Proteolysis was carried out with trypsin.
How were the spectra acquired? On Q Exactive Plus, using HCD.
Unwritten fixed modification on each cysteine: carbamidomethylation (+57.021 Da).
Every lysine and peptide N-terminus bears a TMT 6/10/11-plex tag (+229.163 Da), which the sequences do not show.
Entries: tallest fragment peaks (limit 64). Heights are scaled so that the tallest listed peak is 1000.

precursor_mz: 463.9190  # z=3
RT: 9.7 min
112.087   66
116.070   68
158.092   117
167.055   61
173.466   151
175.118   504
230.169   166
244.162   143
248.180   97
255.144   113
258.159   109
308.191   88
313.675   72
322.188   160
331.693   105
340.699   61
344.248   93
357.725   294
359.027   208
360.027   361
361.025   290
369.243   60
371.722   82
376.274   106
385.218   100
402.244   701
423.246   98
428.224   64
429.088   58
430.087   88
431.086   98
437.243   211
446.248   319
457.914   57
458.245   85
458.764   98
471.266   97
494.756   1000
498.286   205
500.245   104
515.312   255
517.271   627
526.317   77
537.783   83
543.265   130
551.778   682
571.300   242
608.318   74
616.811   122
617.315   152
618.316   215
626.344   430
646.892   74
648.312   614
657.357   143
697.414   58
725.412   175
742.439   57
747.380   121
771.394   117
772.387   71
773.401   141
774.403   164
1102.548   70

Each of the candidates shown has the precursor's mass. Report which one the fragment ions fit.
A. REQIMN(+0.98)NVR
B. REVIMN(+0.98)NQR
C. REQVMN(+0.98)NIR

C (REQVMN(+0.98)NIR). b and y ions that find a matching peak: 6 for A, 4 for B and 15 for C.

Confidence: near certain, 99%
Identified fragments: imm. R-NH3 (112.09); y1-NH3+ (158.09); y1+ (175.12); cleaved tag (230.17); b2++ (258.16); b3-NH3++ (313.68); b3++ (322.19); b4++ (371.72); y3-NH3+ (385.22); y3+ (402.24); b5++ (437.24); precursor-H2O+++ (457.91); precursor-NH3+++ (458.25); b6++ (494.76); b2-NH3+ (498.29); y4-NH3+ (500.25); b2+ (515.31); y4+ (517.27); b7-NH3++ (543.27); b7++ (551.78); b8++ (608.32); b3-NH3+ (626.34); y5+ (648.31); b4-NH3+ (725.41); b4+ (742.44); y6+ (747.38); b7+ (1102.55)